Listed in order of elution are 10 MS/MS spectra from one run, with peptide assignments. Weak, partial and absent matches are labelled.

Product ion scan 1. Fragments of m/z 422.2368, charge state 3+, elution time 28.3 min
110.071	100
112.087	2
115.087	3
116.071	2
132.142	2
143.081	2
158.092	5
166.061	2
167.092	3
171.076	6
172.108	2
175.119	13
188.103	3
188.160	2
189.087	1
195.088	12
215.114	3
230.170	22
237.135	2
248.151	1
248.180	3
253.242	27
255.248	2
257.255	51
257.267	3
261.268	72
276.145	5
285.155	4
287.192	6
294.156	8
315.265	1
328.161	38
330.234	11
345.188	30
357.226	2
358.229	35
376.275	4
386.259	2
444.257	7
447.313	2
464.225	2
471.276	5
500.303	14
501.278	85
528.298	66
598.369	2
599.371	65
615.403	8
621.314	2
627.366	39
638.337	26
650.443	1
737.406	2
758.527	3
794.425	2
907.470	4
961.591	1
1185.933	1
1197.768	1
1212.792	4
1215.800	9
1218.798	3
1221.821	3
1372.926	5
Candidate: [+229.1629]-GAP[+15.9949]GVHGVP[+15.9949]GR, moderate, 75%
Precursor neutral mass: 1263.689 Da
Peak labels: 175.12 -> y1, 345.19 -> y3, 444.26 -> y4, 501.28 -> y5, 638.34 -> y6, 737.41 -> y7, 794.43 -> y8, 907.47 -> y9, 287.19 -> b1, 358.23 -> b2, 471.28 -> b3, 528.30 -> b4, 627.37 -> b5, 158.09 -> y1-17, 215.11 -> y2-17, 328.16 -> y3-17, 621.31 -> y6-17, 330.23 -> a2, 500.30 -> a4, 599.37 -> a5, 143.08 -> internal-P[+15.9949]G-28, 167.09 -> internal-HG-28, 171.08 -> internal-P[+15.9949]G, 195.09 -> internal-HG, 237.14 -> internal-VH, 294.16 -> internal-GVH, 464.23 -> internal-P[+15.9949]GVHG, 110.07 -> immonium H, 112.09 -> immonium R-17, 230.17 -> intact tag

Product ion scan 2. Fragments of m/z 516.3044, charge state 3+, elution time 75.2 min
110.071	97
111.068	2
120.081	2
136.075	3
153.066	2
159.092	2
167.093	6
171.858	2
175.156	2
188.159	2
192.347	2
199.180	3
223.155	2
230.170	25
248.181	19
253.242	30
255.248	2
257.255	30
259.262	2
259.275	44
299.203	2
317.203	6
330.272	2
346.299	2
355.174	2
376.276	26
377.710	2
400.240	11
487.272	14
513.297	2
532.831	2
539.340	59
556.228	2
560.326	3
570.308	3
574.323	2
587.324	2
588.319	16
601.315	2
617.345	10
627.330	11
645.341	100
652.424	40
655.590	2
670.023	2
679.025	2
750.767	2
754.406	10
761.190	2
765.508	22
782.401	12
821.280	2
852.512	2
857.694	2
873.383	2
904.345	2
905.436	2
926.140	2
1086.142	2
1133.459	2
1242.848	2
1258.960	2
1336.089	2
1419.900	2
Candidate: [+229.1629]-STS[-18.0106]TGHLIYK[+229.1629], low, 40% / [+229.1629]-ST[-18.0106]STGHLIYK[+229.1629], very low, 30% / [+229.1629]-STST[-18.0106]GHLIYK[+229.1629], very low, 15%
Taxon: Mytilus galloprovincialis
Precursor neutral mass: 1545.891 Da
Peak labels, taking the likeliest candidate: 376.28 -> y1, 539.34 -> y2, 652.42 -> y3, 765.51 -> y4, 317.20 -> b1, 487.27 -> b3, 588.32 -> b4, 645.34 -> b5, 782.40 -> b6, 400.24 -> b2-18, 570.31 -> b4-18, 627.33 -> b5-18, 560.33 -> a4, 617.35 -> a5, 754.41 -> a6, 110.07 -> immonium H, 136.08 -> immonium Y, 230.17 -> intact tag

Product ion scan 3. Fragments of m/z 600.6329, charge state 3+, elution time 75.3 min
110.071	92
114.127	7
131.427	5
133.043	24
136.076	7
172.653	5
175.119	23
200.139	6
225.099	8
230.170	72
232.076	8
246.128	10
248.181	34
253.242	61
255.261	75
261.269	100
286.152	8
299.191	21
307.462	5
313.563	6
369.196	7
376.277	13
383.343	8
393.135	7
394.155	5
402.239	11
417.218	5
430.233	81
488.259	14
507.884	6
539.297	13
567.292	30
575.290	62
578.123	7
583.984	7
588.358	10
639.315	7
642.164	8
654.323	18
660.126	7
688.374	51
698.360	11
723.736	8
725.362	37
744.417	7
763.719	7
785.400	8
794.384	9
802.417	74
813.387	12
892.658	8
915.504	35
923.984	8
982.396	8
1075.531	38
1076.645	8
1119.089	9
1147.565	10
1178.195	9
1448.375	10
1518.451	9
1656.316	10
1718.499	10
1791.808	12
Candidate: [+229.1629]-S[-18.0106]MHSAC[+57.0215]LNLSANQR, high, 90%
PTMs: a TMT 6/10/11-plex tag on the N-terminus, dehydration on S1 and carbamidomethylation on C6
Precursor mass error: -0.1 ppm
Taxon: Mytilus galloprovincialis
Precursor neutral mass: 1798.877 Da
Peak labels: 175.12 -> y1, 417.22 -> y3, 488.26 -> y4, 575.29 -> y5, 688.37 -> y6, 802.42 -> y7, 915.50 -> y8, 1075.53 -> y9, 299.19 -> b1, 430.23 -> b2, 567.29 -> b3, 654.32 -> b4, 725.36 -> b5, 813.39 -> b13^2, 286.15 -> y2-17, 402.24 -> a2, 539.30 -> a3, 225.10 -> internal-HS, 232.08 -> internal-AC[+57.0215], 110.07 -> immonium H, 133.04 -> immonium C(cam), 230.17 -> intact tag

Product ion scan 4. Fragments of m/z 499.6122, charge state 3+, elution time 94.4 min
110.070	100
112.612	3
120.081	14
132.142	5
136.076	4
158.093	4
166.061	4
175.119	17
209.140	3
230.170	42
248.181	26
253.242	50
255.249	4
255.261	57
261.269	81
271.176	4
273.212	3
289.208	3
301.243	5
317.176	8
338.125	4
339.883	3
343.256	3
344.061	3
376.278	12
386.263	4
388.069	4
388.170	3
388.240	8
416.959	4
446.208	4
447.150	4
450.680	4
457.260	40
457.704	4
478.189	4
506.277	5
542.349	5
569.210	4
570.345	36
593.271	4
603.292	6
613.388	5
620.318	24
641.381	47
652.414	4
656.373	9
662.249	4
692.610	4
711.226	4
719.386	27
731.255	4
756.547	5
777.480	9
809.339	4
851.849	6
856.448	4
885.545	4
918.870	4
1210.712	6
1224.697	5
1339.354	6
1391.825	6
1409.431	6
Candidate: [+229.1629]-SAS[-18.0106]LAHVNSMLR, high, 85%
PTMs: a TMT 6/10/11-plex tag on the N-terminus and dehydration on S3
Precursor mass error: +1.0 ppm
Taxon: Mytilus galloprovincialis
Precursor neutral mass: 1495.815 Da
Peak labels: 175.12 -> y1, 506.28 -> y4, 620.32 -> y5, 719.39 -> y6, 856.45 -> y7, 388.24 -> b2, 457.26 -> b3, 570.35 -> b4, 641.38 -> b5, 158.09 -> y1-17, 271.18 -> y2-17, 603.29 -> y5-17, 289.21 -> a1, 542.35 -> a4, 613.39 -> a5, 446.21 -> internal-NSML, 110.07 -> immonium H, 230.17 -> intact tag

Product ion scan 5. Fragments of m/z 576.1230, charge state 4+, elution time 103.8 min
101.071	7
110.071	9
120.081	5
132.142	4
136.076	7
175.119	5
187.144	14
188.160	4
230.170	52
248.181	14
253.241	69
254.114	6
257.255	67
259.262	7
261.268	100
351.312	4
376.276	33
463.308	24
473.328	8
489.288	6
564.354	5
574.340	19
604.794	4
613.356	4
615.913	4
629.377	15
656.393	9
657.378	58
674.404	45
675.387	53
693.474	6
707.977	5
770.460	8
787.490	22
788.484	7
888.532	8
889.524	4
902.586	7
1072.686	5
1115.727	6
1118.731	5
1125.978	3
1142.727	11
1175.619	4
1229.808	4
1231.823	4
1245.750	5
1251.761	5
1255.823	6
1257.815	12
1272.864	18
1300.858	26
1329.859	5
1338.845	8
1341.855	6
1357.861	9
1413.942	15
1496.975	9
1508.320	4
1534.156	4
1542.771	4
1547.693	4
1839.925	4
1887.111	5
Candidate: [+229.1629]-K[+229.1629]K[+229.1629]DLGALTLQT[-18.0106]SK[+229.1629], low, 45%
Precursor neutral mass: 2300.463 Da
Peak labels: 376.28 -> y1, 463.31 -> y2, 674.40 -> y4, 787.49 -> y5, 888.53 -> y6, 1300.86 -> b6, 1413.94 -> b7, 656.39 -> y4-18, 657.38 -> y4-17, 770.46 -> y5-17, 1496.98 -> b8-18, 1272.86 -> a6, 101.07 -> immonium Q, 230.17 -> intact tag

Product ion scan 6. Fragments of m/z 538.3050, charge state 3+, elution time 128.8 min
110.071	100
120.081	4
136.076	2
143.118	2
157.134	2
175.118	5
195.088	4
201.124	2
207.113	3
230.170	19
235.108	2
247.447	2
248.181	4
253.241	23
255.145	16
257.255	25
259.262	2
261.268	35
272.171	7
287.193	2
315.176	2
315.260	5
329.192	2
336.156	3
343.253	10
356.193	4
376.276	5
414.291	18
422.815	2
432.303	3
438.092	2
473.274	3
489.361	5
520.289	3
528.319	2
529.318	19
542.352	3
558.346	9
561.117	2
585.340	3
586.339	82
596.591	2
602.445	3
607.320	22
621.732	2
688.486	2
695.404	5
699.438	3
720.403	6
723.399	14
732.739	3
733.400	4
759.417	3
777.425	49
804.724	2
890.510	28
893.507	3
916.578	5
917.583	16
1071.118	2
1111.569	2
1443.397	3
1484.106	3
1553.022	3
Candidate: [+229.1629]-LAN[+0.9840]GHLGISFTPR, very high, 99%
PTMs: a TMT 6/10/11-plex tag on the N-terminus and deamidation on N3
Precursor mass error: -0.3 ppm
Taxon: Mytilus galloprovincialis
Precursor neutral mass: 1611.893 Da
Peak labels: 175.12 -> y1, 272.17 -> y2, 520.29 -> y4, 607.32 -> y5, 720.40 -> y6, 777.43 -> y7, 890.51 -> y8, 343.25 -> b1, 414.29 -> b2, 529.32 -> b3, 586.34 -> b4, 723.40 -> b5, 893.51 -> b7, 255.15 -> y2-17, 356.19 -> y3-17, 759.42 -> y7-18, 315.26 -> a1, 558.35 -> a4, 695.40 -> a5, 195.09 -> internal-GH, 201.12 -> internal-IS, 207.11 -> internal-SF-28, 235.11 -> internal-SF, 336.16 -> internal-SFT, 110.07 -> immonium H, 120.08 -> immonium F, 230.17 -> intact tag

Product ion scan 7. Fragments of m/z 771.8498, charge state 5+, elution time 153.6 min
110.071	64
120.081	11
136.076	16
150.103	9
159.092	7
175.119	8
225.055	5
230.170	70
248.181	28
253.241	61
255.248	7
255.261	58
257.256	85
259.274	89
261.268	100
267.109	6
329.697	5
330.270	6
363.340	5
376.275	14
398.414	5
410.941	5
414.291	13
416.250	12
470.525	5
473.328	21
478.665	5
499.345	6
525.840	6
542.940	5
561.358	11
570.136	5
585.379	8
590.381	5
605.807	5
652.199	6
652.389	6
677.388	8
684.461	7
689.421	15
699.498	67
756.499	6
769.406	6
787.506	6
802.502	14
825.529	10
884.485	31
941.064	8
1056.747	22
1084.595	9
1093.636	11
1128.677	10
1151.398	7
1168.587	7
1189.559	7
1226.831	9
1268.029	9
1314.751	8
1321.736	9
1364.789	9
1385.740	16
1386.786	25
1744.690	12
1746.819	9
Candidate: [+229.1629]-ALFQLSK[+229.1629]NPENC[+57.0215]ITMHEAGVVK[+229.1629]PLIK[+229.1629] picked at isotope +1, high, 85%
PTMs: a TMT 6/10/11-plex tag on the N-terminus, a TMT 6/10/11-plex tag on K7, carbamidomethylation on C12, a TMT 6/10/11-plex tag on K22 and a TMT 6/10/11-plex tag on K26
Taxon: Mytilus galloprovincialis
Precursor neutral mass: 3854.213 Da (M+1 peak)
Peak labels: 376.28 -> y1, 699.50 -> y4, 1056.75 -> y5, 756.50 -> y10^2, 941.06 -> y13^2, 414.29 -> b2, 561.36 -> b3, 689.42 -> b4, 802.50 -> b5, 110.07 -> immonium H, 120.08 -> immonium F, 230.17 -> intact tag

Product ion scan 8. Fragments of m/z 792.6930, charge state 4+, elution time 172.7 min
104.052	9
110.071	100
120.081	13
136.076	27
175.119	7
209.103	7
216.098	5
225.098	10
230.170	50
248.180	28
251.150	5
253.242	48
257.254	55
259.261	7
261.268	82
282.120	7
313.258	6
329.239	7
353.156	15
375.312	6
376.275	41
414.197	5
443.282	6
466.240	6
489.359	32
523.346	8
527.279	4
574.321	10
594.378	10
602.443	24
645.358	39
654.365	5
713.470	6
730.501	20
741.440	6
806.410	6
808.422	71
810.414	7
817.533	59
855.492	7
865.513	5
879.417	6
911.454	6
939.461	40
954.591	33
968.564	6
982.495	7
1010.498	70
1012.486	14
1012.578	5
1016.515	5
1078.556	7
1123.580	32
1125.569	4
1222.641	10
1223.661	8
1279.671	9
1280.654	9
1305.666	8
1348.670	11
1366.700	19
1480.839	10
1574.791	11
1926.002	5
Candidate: [+229.1629]-VNMAYMAIVGSHAIN[+0.9840]GVAAIHSQIIK[+229.1629], high, 90%
PTMs: a TMT 6/10/11-plex tag on the N-terminus, deamidation on N15 and a TMT 6/10/11-plex tag on K26
Precursor mass error: +0.9 ppm
Taxon: Mytilus galloprovincialis
Precursor neutral mass: 3166.743 Da
Peak labels: 376.28 -> y1, 489.36 -> y2, 602.44 -> y3, 730.50 -> y4, 817.53 -> y5, 954.59 -> y6, 329.24 -> b1, 443.28 -> b2, 574.32 -> b3, 645.36 -> b4, 808.42 -> b5, 939.46 -> b6, 1010.50 -> b7, 1123.58 -> b8, 1222.64 -> b9, 1279.67 -> b10, 1366.70 -> b11, 1574.79 -> b13, 713.47 -> y4-17, 209.10 -> internal-HA, 216.10 -> internal-SQ, 225.10 -> internal-SH, 251.15 -> internal-IH, 282.12 -> internal-GSH, 353.16 -> internal-HSQ, 466.24 -> internal-IHSQ, 104.05 -> immonium M, 110.07 -> immonium H, 136.08 -> immonium Y, 230.17 -> intact tag

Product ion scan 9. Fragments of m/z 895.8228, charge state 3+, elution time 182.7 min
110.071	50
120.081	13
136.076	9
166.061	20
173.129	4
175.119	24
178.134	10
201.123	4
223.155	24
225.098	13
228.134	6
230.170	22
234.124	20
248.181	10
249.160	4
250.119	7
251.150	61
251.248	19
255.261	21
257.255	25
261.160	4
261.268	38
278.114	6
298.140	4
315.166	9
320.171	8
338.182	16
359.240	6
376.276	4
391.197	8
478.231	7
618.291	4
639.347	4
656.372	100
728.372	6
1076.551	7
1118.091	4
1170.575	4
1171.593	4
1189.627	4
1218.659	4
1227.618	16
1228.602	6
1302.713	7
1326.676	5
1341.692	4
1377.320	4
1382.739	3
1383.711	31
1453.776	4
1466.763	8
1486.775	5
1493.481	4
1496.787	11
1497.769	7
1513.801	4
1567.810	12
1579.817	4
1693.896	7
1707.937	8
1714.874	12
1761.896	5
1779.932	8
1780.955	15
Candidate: LHSLNYLLFAIGVGPYRDPAELAR, high, 90%
PTMs: none
Precursor mass error: +1.0 ppm
Taxon: Mytilus galloprovincialis
Precursor neutral mass: 2684.447 Da
Peak labels: 175.12 -> y1, 359.24 -> y3, 656.37 -> y6, 1513.80 -> y14, 1118.09 -> y20^2, 251.15 -> b2, 338.18 -> b3, 728.37 -> b6, 639.35 -> y6-17, 1227.62 -> y11-17, 1326.68 -> y12-17, 1383.71 -> y13-17, 1496.79 -> y14-17, 1567.81 -> y15-17, 1714.87 -> y16-17, 320.17 -> b3-18, 223.16 -> a2, 173.13 -> internal-SL-28, 201.12 -> internal-SL, 225.10 -> internal-HS, 228.13 -> internal-LN, 250.12 -> internal-NY-28, 261.16 -> internal-LF, 278.11 -> internal-NY, 298.14 -> internal-PAE, 315.17 -> internal-SLN, 391.20 -> internal-LNY, 478.23 -> internal-SLNY, 110.07 -> immonium H, 120.08 -> immonium F, 136.08 -> immonium Y

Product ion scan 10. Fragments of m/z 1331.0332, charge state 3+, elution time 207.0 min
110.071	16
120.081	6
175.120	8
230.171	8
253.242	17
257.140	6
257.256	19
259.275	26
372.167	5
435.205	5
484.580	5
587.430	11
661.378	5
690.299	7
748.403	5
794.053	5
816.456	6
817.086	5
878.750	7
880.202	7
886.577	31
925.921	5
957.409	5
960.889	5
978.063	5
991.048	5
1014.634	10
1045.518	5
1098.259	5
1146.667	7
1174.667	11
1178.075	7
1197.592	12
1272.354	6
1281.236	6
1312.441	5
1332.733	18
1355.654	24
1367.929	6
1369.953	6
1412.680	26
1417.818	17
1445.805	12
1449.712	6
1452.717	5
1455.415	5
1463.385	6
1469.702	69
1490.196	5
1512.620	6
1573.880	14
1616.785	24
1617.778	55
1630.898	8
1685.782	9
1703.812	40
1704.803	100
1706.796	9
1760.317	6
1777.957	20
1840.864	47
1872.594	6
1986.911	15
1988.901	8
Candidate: [+229.1629]-K[+229.1629]LADQC[+57.0215]TGLQGFLIFHSFGGGTGSGFTSLLMER, high, 90%
PTMs: a TMT 6/10/11-plex tag on the N-terminus, a TMT 6/10/11-plex tag on K1 and carbamidomethylation on C6
Precursor mass error: +6.0 ppm
Precursor neutral mass: 3990.078 Da
Peak labels: 175.12 -> y1, 435.21 -> y3, 661.38 -> y5, 748.40 -> y6, 1197.59 -> y11, 1355.65 -> y13, 1412.68 -> y14, 1469.70 -> y15, 1616.79 -> y16, 1703.81 -> y17, 1840.86 -> y18, 587.43 -> b1, 886.58 -> b4, 1014.63 -> b5, 1174.67 -> b6, 1332.73 -> b8, 1445.81 -> b9, 1573.88 -> b10, 1630.90 -> b11, 1777.96 -> b12, 1685.78 -> y17-18, 1146.67 -> a6, 1417.82 -> a9, 372.17 -> internal-FHS, 110.07 -> immonium H, 120.08 -> immonium F, 230.17 -> intact tag

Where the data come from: The specimen is from Mytilus galloprovincialis. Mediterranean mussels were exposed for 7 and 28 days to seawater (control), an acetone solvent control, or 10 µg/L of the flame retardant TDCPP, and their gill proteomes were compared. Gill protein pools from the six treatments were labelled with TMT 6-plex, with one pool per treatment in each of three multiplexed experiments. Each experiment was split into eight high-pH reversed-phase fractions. Protein cleavage by trypsin. The measurements were made on LTQ Orbitrap Elite.